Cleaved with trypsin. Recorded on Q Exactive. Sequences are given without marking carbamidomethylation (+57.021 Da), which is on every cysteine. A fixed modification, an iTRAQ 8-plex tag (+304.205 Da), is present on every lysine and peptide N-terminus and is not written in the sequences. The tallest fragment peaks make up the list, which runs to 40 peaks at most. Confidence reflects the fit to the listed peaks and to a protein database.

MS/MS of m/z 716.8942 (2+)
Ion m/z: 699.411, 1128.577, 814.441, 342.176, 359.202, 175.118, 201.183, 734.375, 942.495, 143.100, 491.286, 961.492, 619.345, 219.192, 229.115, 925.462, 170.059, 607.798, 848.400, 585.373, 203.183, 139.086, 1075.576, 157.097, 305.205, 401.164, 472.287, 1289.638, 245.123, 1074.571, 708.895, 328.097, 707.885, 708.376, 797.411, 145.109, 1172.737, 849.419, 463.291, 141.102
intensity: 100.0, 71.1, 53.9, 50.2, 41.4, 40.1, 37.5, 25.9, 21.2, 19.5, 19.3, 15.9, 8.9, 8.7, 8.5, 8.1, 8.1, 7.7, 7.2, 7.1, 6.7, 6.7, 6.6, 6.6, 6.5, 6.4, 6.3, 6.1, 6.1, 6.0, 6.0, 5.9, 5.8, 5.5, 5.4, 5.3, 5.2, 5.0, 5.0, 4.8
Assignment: WQN[+0.9840]NLLPSR
Match confidence: secure
Elemental formula: C57[13C]7H101N18[15N]O18
Monoisotopic mass: 1431.7777 Da
Mass error: -2.7 ppm
Peak labels: 175.118: y1+, 245.123: y2-NH3+, 342.176: y3-NH3+, 359.202: y3+, 463.291: a1+, 472.287: y4+, 491.286: b1+, 585.373: y5+, 619.345: b2+, 699.411: y6+, 707.885: p-H2O++, 708.376: p-NH3++, 734.375: b3+, 797.411: y7-NH3+, 814.441: y7+, 848.400: b4+, 925.462: y8-NH3+, 942.495: y8+, 961.492: b5+, 1074.571: b6+, 1075.576: b6+ 13C